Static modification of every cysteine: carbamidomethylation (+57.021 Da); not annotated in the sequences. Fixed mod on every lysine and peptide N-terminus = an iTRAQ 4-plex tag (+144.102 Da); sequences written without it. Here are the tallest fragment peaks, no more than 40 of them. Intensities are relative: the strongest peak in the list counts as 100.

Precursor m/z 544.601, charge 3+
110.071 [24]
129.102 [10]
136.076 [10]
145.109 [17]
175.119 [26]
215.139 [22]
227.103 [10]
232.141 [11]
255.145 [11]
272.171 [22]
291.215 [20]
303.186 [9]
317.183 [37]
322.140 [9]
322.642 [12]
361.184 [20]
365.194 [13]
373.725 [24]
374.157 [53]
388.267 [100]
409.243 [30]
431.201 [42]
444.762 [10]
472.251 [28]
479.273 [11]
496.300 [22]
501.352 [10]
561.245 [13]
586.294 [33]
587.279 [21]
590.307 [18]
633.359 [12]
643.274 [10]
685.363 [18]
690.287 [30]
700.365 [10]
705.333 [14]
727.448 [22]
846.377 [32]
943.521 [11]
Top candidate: YGPQDNQVNPAER
Estimated confidence: very high, 99%
PTMs: only the fixed ones | Elemental formula: C66[13C]3H106N21[15N]O24 | Bond coverage: 7 of 12 | Species: Mus musculus | Stretches of unproven order: Y1-G2, P3-Q4, N6-Q7, P10-E12
Fragment annotation: immonium Y 136.08, intact tag 145.11, y_1+ 175.12, b_2+ 365.19, y_4+ 472.25, y_5+ 586.29, b_4+ 590.31, y_6+ 685.36, b_5+ 705.33

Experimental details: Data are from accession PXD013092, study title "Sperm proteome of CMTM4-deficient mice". The sample material stems from Mus musculus. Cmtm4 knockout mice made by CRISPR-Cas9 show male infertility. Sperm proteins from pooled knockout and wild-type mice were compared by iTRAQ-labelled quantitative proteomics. The proteins were cleaved with trypsin. The measurements were made on Q Exactive.